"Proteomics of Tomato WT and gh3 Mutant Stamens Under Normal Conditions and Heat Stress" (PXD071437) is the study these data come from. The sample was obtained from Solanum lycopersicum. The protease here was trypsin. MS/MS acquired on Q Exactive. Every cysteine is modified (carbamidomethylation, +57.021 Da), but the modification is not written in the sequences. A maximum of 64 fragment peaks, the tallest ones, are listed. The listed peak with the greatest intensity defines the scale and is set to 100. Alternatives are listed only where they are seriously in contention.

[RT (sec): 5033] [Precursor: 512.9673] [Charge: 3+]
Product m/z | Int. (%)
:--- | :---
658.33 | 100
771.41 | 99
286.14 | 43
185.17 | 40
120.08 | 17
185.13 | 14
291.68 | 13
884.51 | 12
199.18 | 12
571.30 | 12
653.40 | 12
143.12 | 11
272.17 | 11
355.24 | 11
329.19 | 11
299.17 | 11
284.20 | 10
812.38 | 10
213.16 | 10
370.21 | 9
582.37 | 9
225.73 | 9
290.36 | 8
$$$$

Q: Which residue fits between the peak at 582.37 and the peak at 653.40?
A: The gap amounts to 71.03; the matching residue is alanine (A) at residue mass 71.04.

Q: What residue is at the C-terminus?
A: Residue: arginine (R).

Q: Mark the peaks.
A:
658.33 y6
771.41 y7
185.17 a2
185.13 internal LA
884.51 y8
571.30 y5
653.40 b7
272.17 y2
355.24 b4
329.19 y3
299.17 internal AVQ
284.20 b3
213.16 b2
370.21 internal AAVQ
582.37 b6

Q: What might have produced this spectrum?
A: VLAAVQALLSNQGPR (99%)

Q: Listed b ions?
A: b2, b3, b4, b6 and b7.

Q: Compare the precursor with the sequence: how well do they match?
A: The mass error is +1.1 ppm, as the calculated m/z is 512.9667.

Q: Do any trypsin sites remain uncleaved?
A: Count: 0.